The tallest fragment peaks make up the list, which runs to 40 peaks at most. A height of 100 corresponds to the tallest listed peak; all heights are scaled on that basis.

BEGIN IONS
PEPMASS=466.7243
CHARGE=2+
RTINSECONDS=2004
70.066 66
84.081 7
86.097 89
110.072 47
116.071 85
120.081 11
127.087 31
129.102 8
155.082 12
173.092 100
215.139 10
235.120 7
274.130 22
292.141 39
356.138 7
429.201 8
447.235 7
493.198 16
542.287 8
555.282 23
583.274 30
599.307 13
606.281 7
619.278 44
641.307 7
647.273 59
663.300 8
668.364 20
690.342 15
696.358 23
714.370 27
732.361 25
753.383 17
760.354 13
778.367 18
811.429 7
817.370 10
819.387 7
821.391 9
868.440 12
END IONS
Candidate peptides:
#1 GPHM[+15.9949]AHLGP (0.98)
Elemental formula: C40H61N13O11S; Calculated monoisotopic mass: 931.4334 Da; Error: +0.7 ppm; Explained intensity: 81%; Cleavages seen: 5 of 8; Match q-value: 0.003; Species: Homo sapiens; Neutral mass: 931.434 Da
Ion assignments: 70.066 (immonium P), 86.097 (immonium L/I), 110.072 (immonium H), 116.071 (y1), 127.087 (a2), 155.082 (b2), 173.092 (y2), 235.120 (int(PH)), 274.130 (b3-H2O), 292.141 (b3), 356.138 (int(HM[+15.9949]A)), 493.198 (int(HM[+15.9949]AH)), 583.274 (b6-CH4SO), 619.278 (a6), 641.307 (y6), 647.273 (b6), 696.358 (b7-CH4SO), 714.370 (y7-CH4SO), 732.361 (a7), 753.383 (b8-CH4SO), 760.354 (b7), 778.367 (y7)

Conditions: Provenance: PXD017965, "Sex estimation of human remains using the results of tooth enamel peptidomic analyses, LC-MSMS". In terms of species, the sample is from Homo sapiens. Enamel etched with 1.5 M HCl (three 4-min or one 10-min incubation), dried, desalted on SDB-XC StageTips; nanoLC on 50 cm C18 column, Q Exactive Plus, data-dependent HCD MS/MS. Sample conditions: material: tooth enamel (archaeological remains). These are peptides measured without any protease digest.